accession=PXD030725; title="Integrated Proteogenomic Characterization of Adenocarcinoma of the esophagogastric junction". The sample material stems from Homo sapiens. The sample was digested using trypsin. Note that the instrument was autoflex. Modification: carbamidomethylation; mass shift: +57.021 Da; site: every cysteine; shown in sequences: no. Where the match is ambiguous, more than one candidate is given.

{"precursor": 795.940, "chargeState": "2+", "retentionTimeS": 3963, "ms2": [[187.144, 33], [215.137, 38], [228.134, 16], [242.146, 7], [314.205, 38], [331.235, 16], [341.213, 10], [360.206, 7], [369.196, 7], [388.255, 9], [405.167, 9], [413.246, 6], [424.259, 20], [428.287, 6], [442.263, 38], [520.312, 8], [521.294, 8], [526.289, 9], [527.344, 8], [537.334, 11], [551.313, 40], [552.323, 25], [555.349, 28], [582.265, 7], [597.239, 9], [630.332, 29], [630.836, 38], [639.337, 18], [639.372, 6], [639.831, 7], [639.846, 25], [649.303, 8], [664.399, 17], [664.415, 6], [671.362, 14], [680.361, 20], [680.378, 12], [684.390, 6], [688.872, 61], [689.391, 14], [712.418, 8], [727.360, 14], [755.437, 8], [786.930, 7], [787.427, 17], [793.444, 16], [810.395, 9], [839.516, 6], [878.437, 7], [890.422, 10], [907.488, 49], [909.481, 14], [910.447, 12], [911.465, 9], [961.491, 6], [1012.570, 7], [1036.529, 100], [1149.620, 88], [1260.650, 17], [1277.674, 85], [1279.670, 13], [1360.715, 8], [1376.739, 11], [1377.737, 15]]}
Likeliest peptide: TIVQLENEIYQIK [0.99]
Modified residues: none; Calculated mass: 1589.8665 Da; Bond coverage: 9 of 12; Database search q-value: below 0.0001; From protein: Pre-mRNA-splicing factor SPF27 (BCAS2, O75934); Protein's organism: Homo sapiens; Order taken from the database: T1-I2, Q11-K13
Identified fragments: 388.255 y3 +QIK, 551.313 y4 +Y, 664.399 y5 +I, 793.444 y6 +E, 907.488 y7 +N, 1036.529 y8 +E, 1149.620 y9 +L, 1277.674 y10 +Q, 639.337 y10++, 1376.739 y11 +V, 688.872 y11++, 215.137 b2 +TI, 314.205 b3 +V, 442.263 b4 +Q, 555.349 b5 +L, 684.390 b6 +E, 1260.650 y10-NH3, 630.332 y10-H2O++, 680.361 y11-NH3++, 424.259 b4-H2O, 537.334 b5-H2O, 910.447 b8-NH3, 187.144 a2, 786.930 precursor-H2O++, 787.427 precursor-NH3++, 228.134 internal-VQ, 630.836 y10-H2O++ iso1, 1377.737 y11 iso1